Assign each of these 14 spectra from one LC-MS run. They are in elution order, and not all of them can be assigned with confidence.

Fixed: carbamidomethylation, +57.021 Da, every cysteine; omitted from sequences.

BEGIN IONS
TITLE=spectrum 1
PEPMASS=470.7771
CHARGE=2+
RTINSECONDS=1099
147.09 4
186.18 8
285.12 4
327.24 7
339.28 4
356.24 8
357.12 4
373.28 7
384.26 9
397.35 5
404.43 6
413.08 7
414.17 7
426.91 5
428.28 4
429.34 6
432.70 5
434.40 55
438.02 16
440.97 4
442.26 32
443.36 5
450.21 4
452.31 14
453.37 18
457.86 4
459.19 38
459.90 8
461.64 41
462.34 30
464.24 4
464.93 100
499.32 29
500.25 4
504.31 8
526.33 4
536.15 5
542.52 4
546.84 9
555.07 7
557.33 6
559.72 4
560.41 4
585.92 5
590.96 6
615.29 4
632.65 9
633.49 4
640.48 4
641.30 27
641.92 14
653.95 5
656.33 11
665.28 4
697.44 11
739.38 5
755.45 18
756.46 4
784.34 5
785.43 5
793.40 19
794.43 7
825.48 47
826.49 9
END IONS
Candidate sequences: {"GKVVDPTKP": "very strong, 98%"}
Backbone bonds with an ion: 6 of 8
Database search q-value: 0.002
What each peak is:
- 186.18: b2
- 285.12: b3
- 327.24: y3-H2O
- 356.24: a4
- 384.26: b4
- 442.26: y4
- 443.36: y4 isotope
- 461.64: precursor-H2O++
- 499.32: b5
- 500.25: b5 isotope
- 557.33: y5
- 656.33: y6
- 697.44: b7
- 755.45: y7
- 756.46: y7 isotope
- 825.48: b8
- 826.49: b8 isotope

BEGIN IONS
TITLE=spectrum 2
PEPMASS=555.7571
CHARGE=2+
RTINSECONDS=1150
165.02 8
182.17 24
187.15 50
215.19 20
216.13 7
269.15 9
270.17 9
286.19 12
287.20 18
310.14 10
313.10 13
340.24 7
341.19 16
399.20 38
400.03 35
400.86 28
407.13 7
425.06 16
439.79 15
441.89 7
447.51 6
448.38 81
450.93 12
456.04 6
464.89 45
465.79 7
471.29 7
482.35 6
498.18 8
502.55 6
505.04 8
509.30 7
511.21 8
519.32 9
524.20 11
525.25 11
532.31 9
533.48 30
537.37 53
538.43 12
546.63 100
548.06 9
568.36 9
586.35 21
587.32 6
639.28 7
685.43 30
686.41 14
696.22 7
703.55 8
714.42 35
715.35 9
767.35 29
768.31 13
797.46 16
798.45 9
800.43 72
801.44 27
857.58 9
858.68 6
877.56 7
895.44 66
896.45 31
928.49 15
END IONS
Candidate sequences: unknown

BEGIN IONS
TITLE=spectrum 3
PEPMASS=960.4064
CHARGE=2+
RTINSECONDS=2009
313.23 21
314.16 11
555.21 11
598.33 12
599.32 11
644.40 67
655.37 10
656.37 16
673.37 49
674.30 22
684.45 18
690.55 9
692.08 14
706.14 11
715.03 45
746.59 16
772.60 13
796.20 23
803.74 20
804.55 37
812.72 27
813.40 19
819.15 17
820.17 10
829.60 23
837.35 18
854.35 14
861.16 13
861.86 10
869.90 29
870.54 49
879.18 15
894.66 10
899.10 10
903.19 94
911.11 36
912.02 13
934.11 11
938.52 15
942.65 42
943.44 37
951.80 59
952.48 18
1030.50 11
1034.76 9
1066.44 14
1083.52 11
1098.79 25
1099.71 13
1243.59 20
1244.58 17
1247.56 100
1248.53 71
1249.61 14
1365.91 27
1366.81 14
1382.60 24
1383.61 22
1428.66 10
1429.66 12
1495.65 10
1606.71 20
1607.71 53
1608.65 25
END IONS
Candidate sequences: {"DFNDGKCKTGSGDIENY": "very strong, 99%"}
Backbone bonds with an ion: 9 of 16
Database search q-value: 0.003
What each peak is:
- 715.03: y13++
- 772.60: y14++
- 819.15: b7-H2O
- 829.60: y15++
- 837.35: b7
- 854.35: y8
- 903.19: y16++
- 951.80: precursor-H2O++
- 1066.44: b9
- 1083.52: y10
- 1243.59: y11
- 1244.58: y11 isotope
- 1382.60: b13
- 1383.61: b13 isotope
- 1428.66: y13
- 1495.65: b14
- 1606.71: b15-H2O
- 1607.71: b15-NH3
- 1608.65: b15-NH3 isotope

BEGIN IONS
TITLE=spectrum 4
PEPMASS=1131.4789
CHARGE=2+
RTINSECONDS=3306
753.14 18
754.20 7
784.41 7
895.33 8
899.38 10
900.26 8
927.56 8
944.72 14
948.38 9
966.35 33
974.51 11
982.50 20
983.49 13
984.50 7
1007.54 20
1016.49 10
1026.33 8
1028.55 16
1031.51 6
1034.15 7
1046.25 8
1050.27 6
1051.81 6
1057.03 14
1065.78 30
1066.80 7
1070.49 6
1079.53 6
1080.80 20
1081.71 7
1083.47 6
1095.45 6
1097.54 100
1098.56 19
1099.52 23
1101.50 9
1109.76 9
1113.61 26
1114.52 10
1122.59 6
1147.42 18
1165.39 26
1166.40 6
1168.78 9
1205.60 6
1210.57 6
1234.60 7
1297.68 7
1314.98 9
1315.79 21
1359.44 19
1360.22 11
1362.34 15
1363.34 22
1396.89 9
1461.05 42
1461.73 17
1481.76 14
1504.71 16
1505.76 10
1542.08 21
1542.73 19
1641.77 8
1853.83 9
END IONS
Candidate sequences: {"M[Oxidation]TCPDCPSSIPTDSSNHQVL": "very strong, 99%"}
Backbone bonds with an ion: 9 of 19
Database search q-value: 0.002
What each peak is:
- 753.14: a6
- 784.41: y7
- 899.38: y8
- 927.56: y17++
- 982.50: y9-H2O
- 983.49: y9-H2O isotope
- 1007.54: y18++ or b18-H2O++
- 1016.49: b18++
- 1034.15: b9-H2O
- 1079.53: y10-H2O
- 1097.54: y10
- 1098.56: y10 isotope
- 1122.59: precursor-H2O++
- 1147.42: b10-H2O
- 1165.39: b10
- 1166.40: b10 isotope
- 1210.57: y11
- 1234.60: a11
- 1297.68: y12
- 1363.34: b12
- 1481.76: y14
- 1641.77: y15
- 1853.83: y17

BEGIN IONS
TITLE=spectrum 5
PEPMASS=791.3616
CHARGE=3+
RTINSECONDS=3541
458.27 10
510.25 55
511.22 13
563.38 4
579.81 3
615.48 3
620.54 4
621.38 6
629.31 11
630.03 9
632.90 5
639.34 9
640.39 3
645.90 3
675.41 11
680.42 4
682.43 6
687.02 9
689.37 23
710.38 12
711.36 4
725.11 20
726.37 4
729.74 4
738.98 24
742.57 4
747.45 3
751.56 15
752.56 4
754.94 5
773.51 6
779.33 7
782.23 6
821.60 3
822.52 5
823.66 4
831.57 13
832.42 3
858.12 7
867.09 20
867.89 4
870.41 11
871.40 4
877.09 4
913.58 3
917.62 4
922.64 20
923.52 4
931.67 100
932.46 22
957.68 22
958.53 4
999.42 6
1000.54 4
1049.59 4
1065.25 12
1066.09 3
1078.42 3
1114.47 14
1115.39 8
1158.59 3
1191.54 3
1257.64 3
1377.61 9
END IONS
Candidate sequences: no reliable match

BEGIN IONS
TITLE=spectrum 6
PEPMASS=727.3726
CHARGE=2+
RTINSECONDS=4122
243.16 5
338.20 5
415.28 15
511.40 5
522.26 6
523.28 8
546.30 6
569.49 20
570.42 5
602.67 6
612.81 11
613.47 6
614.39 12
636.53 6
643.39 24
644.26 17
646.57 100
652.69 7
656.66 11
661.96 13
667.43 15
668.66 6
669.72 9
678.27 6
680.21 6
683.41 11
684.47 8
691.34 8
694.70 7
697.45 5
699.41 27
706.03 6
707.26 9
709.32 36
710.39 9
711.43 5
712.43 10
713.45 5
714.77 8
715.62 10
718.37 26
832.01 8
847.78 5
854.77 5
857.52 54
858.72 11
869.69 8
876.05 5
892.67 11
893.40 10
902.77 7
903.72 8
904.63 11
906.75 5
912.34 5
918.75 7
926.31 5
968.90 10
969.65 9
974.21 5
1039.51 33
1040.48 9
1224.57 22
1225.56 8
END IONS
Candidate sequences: {"TKPPQCVDIPADL": "strong, 95%"}
Backbone bonds with an ion: 5 of 12
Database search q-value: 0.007
What each peak is:
- 415.28: y4
- 643.39: y6
- 661.96: b12++
- 712.43: b6
- 713.45: b6 isotope
- 718.37: precursor-H2O++
- 1039.51: b9
- 1040.48: b9 isotope
- 1224.57: y11
- 1225.56: y11 isotope

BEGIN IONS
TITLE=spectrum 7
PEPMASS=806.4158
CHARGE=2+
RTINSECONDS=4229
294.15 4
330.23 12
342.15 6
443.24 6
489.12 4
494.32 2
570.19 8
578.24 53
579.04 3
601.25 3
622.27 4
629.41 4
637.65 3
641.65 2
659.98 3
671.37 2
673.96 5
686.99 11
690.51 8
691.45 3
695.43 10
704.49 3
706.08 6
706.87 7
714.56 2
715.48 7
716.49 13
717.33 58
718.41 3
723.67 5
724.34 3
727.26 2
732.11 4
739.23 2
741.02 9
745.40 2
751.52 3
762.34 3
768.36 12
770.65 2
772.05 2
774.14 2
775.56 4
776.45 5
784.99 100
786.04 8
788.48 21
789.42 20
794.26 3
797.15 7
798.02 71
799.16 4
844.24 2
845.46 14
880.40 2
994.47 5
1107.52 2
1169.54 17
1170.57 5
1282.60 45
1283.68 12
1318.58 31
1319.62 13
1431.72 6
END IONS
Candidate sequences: {"GKQEPGENSEILPTL": "weak, 60%"}
What each peak is:
- 330.23: y3
- 741.02: b14++
- 1169.54: b11 or y11
- 1282.60: b12
- 1283.68: b12 isotope

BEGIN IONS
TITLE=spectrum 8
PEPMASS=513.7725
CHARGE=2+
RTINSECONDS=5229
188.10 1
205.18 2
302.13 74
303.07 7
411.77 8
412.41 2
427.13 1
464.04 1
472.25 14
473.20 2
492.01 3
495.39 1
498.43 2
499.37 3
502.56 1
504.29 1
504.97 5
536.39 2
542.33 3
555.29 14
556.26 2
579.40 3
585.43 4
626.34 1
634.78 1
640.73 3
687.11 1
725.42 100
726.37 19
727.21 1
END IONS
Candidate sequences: {"DSRIPGVPW": "strong, 90%"}
Backbone bonds with an ion: 4 of 8
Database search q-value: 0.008
What each peak is:
- 302.13: y2
- 411.77: b8++
- 472.25: b4
- 473.20: b4 isotope
- 504.97: precursor-H2O++
- 555.29: y5
- 556.26: y5 isotope
- 626.34: b6
- 725.42: b7
- 726.37: b7 isotope

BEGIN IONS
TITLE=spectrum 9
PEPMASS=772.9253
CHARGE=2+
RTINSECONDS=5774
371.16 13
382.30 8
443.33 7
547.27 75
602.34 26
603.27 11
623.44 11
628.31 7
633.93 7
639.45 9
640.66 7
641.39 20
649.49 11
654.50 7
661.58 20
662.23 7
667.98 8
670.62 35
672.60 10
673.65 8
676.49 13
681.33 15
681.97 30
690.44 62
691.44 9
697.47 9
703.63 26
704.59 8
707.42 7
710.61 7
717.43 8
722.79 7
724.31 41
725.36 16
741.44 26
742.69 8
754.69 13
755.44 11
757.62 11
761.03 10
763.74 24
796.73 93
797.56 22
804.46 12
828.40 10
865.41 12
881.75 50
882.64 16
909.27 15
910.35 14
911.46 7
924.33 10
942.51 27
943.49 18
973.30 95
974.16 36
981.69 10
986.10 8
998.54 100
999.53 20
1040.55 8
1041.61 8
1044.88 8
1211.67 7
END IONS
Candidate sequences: {"KLSNNALSGLPQGVF": "strong, 95%"}
Backbone bonds with an ion: 6 of 14
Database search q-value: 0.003
What each peak is:
- 443.33: b4
- 547.27: y5
- 628.31: b6
- 690.44: b14++
- 717.43: y7
- 741.44: b7
- 763.74: precursor-H2O++
- 804.46: y8
- 828.40: b8
- 998.54: b10
- 999.53: b10 isotope

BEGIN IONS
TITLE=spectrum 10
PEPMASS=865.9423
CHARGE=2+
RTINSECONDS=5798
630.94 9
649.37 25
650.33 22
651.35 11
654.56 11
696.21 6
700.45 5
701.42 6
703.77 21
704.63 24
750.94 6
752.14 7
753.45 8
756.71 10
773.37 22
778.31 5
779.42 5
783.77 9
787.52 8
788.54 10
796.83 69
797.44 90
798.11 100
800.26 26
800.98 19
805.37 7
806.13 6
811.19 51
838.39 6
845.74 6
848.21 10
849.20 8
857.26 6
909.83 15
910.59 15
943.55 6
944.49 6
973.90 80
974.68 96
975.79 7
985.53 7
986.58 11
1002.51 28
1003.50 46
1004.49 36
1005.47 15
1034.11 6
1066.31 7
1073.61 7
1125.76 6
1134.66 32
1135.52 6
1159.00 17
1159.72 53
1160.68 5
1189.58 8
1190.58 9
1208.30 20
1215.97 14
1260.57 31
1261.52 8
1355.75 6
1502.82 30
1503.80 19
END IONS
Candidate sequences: unidentified

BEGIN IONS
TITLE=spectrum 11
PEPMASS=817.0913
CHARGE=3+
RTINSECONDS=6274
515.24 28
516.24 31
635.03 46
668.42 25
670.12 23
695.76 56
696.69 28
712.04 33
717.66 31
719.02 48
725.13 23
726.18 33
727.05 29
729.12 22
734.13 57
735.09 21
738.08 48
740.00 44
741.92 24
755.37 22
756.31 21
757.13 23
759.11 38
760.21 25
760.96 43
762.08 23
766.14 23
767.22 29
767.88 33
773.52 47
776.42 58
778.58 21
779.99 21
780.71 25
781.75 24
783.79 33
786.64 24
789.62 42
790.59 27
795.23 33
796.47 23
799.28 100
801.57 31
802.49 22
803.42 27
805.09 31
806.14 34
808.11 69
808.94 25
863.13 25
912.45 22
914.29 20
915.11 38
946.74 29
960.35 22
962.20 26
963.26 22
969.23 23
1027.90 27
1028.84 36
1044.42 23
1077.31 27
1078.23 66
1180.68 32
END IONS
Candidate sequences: unidentified

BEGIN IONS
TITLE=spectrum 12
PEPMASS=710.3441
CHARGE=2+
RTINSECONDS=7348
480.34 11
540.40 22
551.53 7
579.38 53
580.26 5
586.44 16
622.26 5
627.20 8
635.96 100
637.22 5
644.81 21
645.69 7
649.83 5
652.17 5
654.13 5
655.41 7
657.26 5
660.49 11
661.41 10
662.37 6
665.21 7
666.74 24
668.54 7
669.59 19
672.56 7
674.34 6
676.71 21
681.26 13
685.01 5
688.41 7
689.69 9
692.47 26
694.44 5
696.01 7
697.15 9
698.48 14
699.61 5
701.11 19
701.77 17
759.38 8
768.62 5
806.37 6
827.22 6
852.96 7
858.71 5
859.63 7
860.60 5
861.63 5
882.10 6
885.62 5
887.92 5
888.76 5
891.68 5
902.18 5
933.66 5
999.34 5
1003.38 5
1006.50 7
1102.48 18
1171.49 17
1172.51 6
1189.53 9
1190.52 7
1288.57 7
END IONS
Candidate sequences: {"TYPPGGWDEVSVL": "strong, 90%"}
Backbone bonds with an ion: 5 of 12
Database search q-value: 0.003
What each peak is:
- 701.11: precursor-H2O++
- 759.38: b7
- 1003.38: b9
- 1102.48: b10
- 1171.49: b11-H2O
- 1172.51: b11-H2O isotope
- 1189.53: b11
- 1190.52: b11 isotope
- 1288.57: b12

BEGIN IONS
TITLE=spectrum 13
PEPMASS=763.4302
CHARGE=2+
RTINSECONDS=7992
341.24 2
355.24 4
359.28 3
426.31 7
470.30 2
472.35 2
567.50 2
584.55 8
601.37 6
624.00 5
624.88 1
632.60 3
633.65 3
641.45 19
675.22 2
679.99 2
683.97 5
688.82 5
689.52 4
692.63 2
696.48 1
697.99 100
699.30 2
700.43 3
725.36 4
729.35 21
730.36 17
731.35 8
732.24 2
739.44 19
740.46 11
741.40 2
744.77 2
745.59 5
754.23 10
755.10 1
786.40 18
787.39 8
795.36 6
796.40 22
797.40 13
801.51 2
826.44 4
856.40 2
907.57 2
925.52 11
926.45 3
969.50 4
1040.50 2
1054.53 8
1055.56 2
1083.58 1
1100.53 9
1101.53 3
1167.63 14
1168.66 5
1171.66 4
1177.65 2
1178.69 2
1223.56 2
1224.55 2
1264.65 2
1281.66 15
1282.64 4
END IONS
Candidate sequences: {"LIQAPDSTVELNIL": "very strong, 99%"}
Backbone bonds with an ion: 8 of 13
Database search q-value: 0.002
What each peak is:
- 341.24: y3-H2O
- 355.24: b3
- 359.28: y3
- 426.31: b4
- 472.35: y4
- 601.37: y5
- 697.99: y13-H2O++ or b13++
- 700.43: y6
- 725.36: b7
- 754.23: precursor-H2O++
- 801.51: y7
- 826.44: b8
- 925.52: b9
- 926.45: b9 isotope
- 1054.53: b10
- 1055.56: b10 isotope
- 1100.53: y10
- 1101.53: y10 isotope
- 1167.63: b11
- 1168.66: b11 isotope
- 1171.66: y11
- 1264.65: b12-NH3
- 1281.66: b12

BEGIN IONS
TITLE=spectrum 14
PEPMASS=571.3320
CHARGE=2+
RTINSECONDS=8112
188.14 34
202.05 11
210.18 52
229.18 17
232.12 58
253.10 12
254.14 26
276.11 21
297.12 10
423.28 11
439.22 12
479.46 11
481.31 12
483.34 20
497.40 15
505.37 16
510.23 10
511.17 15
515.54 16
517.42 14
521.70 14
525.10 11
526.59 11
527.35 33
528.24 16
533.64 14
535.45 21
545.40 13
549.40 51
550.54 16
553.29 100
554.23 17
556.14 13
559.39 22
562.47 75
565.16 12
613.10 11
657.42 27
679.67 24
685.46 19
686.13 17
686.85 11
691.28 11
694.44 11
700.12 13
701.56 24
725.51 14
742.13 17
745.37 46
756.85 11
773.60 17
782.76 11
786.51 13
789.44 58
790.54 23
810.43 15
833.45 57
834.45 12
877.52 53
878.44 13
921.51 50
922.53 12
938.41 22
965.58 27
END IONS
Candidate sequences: no peptide assigned

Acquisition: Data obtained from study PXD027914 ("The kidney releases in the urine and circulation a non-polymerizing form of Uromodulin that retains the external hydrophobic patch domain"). The sample comes from Homo sapiens. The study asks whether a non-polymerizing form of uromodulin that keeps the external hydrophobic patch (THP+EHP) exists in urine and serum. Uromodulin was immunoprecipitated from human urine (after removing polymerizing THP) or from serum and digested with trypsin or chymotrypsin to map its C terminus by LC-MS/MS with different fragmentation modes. Immunoprecipitation with anti-THP+EHP antibody; urea denaturation, TCEP reduction, chloroacetamide alkylation, PNGase F deglycosylation, trypsin/LysC or chymotrypsin digestion, C18 cleanup; Orbitrap Fusion Lumos (CID or EThcD) or Exploris 480 with FAIMS. Sample conditions: method: Orbitrap Fusion Lumos, chymotrypsin digest, CID. The proteins were cleaved with chymotrypsin. The spectra were recorded with CID fragmentation. Expect fragment mass errors of up to 0.5 m/z.